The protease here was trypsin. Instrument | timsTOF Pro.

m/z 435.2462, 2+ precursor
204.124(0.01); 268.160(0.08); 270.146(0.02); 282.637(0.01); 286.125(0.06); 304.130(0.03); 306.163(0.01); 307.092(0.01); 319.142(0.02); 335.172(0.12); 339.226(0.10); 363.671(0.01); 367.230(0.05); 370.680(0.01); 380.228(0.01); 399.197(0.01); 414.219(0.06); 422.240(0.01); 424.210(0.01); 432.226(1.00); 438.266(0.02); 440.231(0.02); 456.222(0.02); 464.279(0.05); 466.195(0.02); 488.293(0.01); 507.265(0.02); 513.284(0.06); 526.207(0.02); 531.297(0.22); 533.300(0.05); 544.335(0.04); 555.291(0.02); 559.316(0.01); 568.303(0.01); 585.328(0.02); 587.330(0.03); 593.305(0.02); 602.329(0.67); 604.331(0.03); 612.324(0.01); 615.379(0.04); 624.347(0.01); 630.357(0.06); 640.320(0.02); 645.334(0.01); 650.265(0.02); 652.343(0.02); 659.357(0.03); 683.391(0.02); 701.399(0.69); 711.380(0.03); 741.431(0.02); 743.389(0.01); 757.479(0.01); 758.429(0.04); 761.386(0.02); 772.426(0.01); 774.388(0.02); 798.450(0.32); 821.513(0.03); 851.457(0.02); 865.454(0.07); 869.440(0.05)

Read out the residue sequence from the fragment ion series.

Precursor (2+) at m/z 435.2462: neutral mass 868.478 Da.

y series, reading in from the C-terminus, initial value water plus a proton (19.018):
y 335.172: +316.154 = a gap, not read here
y 432.226: +97.054 = P
y 531.297: +99.071 = V
y 602.329: +71.032 = A
y 701.399: +99.070 = V
y 798.450: +97.051 = P
Final y -> MH+: 71.04 = A

Beginning at a proton (1.007), read the b ions from the N-terminus:
b 268.160: +267.153 = a gap, not read here
b 438.266: +170.106 = maybe A + V, or G + L/I; order not shown

Result: APVAVP[316.154 Da], incomplete where a mass is shown.

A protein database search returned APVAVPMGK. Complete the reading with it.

Gap 316.154 -> MGK (316.157)
The peptide's calculated mass is 868.484 Da.

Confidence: 99%
Peaks accounted for: 268.160 (b3); 335.172 (y3); 367.230 (PVAV internal); 432.226 (y4); 438.266 (b5); 531.297 (y5); 602.329 (y6); 701.399 (y7); 798.450 (y8)